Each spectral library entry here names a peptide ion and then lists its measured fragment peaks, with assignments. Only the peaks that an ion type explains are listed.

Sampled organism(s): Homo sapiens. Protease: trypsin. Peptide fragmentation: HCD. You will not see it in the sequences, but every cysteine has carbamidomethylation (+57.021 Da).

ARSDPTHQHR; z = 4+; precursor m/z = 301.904
84.045 [89] = Q-NH3 immonium
88.040 [65] = D immonium
101.071 [60] = Q immonium
110.072 [786] = H immonium
112.087 [172] = R-NH3 immonium
158.093 [85] = b3^2
171.113 [164] = internal PT-CO
175.119 [762] = y1
199.106 [88] = internal PT
203.067 [218] = internal SD
211.119 [972] = b2-NH3
212.108 [93] = y3-NH3^2
215.606 [101] = b4^2
221.102 [146] = internal TH-H2O
228.145 [570] = b2
239.113 [236] = internal TH
259.136 [365] = y6^3
266.124 [106] = internal HQ
287.182 [353] = a3
289.151 [807] = y4^2
297.167 [139] = b3-H2O
312.178 [389] = y2
315.177 [490] = b3
330.670 [66] = y5-H2O^2
331.165 [126] = y5-NH3^2
339.675 [593] = y5^2
359.168 [322] = internal RSD
379.196 [109] = y6-H2O^2
388.201 [438] = y6^2
412.195 [98] = b4-H2O
422.227 [69] = y3-H2O
423.211 [105] = y3-NH3
430.204 [1000] = b4
440.236 [805] = y3
577.295 [339] = y4
678.343 [139] = y5
Est. probability: 99%